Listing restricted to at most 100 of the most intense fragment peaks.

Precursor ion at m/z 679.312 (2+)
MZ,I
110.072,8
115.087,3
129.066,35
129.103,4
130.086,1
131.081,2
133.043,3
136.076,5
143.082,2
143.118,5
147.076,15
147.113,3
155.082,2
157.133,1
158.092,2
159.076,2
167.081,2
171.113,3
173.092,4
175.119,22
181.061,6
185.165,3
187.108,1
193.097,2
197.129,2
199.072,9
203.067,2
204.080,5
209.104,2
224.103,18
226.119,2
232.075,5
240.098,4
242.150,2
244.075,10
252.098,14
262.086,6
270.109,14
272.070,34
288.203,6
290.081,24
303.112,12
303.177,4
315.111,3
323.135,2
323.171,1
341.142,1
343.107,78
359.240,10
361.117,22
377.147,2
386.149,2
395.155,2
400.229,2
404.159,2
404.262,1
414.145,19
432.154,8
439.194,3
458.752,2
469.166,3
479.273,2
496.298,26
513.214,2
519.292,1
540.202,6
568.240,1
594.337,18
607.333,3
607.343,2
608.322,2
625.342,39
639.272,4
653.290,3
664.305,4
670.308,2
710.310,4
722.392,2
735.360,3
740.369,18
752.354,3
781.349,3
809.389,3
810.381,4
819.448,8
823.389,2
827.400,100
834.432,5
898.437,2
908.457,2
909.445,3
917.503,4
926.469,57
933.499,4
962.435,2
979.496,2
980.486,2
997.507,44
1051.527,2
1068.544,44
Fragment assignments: y1+ +R 175.119, y2+ +L 288.203, y3+ +A 359.240, y4+ +H 496.298, y5+ +E 625.342, y6+ +D 740.369, y7+ +S 827.400, y8+ +V 926.469, y9+ +A 997.507, y10+ +A 1068.544, b2+ +EC(cam) 290.081, b3+ +A 361.117, b4+ +A 432.154, y1-NH3+ 158.092, y4-NH3+ 479.273, y5-H2O+ 607.333, y7-H2O+ 809.389, y7-NH3+ 810.381, y8-H2O+ 908.457, y8-NH3+ 909.445, y9-H2O+ 979.496, y9-NH3+ 980.486, b2-H2O+ 272.070, b3-H2O+ 343.107, b4-H2O+ 414.145, b5-H2O+ 513.214, a2+ 262.086, a4+ 404.159, precursor-H2O++ 670.308, int AA-CO 115.087, int AA 143.082, int AV-CO 143.118, int AV 171.113, int VS 187.108, int SD 203.067, int C(cam)A-CO 204.080, int HA 209.104, int C(cam)A 232.075, int AAV 242.150, int C(cam)AA 303.112, int SDEH 469.166, imm. H 110.072, imm. C(cam) 133.043
Assignment: EC(cam)AAVSDEHALR - 0.99
Modified residues: carbamidomethylation on C2
Calculated monoisotopic mass: 1356.6092 Da
Explained intensity: 70%
Order taken from the database: E1-C2

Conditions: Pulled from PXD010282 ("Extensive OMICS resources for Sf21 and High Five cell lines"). Organisms in this study: Spodoptera frugiperda and Trichoplusia ni. The sample: strain: Sf21; material: cells; extract: tryptic peptides, high pH reversed-phase prefractionated; method: MaxQuant Andromeda peak list, HCD FTMS. Protease: trypsin. Where isotope peaks gave a fragment's charge, it was converted to its singly charged m/z.